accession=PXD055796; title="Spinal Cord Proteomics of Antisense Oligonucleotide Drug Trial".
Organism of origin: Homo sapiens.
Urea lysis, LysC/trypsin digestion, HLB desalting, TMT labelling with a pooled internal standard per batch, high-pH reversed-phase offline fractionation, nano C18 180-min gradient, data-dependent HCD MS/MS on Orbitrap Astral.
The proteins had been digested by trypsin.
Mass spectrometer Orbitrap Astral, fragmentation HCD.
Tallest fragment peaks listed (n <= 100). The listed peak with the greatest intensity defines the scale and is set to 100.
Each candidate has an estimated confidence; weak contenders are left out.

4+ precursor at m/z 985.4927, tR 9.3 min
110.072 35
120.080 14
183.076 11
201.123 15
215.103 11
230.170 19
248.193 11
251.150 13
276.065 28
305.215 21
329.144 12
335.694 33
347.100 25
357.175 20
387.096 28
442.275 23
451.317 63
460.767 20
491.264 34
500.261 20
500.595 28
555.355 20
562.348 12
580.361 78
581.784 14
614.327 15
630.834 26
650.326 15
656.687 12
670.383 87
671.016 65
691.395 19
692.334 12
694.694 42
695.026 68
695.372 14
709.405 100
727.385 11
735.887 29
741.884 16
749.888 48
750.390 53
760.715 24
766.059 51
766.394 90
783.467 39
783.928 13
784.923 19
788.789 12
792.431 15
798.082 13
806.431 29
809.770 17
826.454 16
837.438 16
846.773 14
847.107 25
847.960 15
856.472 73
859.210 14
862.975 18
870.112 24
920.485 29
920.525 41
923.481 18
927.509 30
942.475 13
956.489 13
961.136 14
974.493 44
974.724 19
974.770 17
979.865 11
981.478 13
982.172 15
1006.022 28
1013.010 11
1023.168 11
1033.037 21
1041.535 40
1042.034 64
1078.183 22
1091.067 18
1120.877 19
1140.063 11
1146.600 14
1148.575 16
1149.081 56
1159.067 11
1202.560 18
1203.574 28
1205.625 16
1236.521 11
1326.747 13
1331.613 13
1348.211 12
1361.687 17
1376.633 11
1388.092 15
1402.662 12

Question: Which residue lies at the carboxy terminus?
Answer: K, that is, lysine.

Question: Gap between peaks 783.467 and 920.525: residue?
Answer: Measured gap 137.058 versus residue mass 137.059: a match to histidine (H).

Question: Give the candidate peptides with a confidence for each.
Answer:
1) (tmtpro)-HIDIHPENTHILDGNAVDLQAEC(cam)DAFEEK(tmtpro), confident, 99%

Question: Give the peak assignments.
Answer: immonium H at 110.07, immonium F at 120.08, VD internal at 215.10, IH internal at 251.15, C(cam)D internal at 276.07, whole tag at 305.22, QAE internal at 329.14, b3++ at 335.69, C(cam)DA internal at 347.10, DLQ internal at 357.18, b1 at 442.28, y1 at 451.32, b5++ at 460.77, b10+++ at 500.26, b10+++ isotope at 500.60, b2 at 555.36, y2-H2O at 562.35, y2 at 580.36, b8++ at 630.83, b3 at 670.38, b15+++ at 671.02, y3-H2O at 691.40, PENTHI internal at 692.33, b16+++ at 694.69, b16+++ isotope at 695.03, y3 at 709.41, b10++ at 749.89, b10++ isotope at 750.39, b18+++ at 766.06, b18+++ isotope at 766.39, b4 at 783.47, b11++ at 806.43, y4 at 856.47, b12++ at 862.98, b21+++ at 870.11, b13++ at 920.49, b5 at 920.53, y5 at 927.51, b15++ at 1006.02, b16++ at 1041.54, b16++ isotope at 1042.03, b17++ at 1091.07, b18-NH3++ at 1140.06, b18++ at 1148.58, y7 at 1202.56, y8 at 1331.61

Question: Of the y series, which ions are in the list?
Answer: y1, y2, y3, y4, y5, y7 and y8.

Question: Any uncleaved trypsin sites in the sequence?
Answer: No missed cleavages.

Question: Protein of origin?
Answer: Glucosamine-6-phosphate deaminase 1 (GNPDA1, P46926), residues 96 to 124.

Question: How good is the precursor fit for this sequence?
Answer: Computed m/z 985.4923, giving +0.4 ppm error.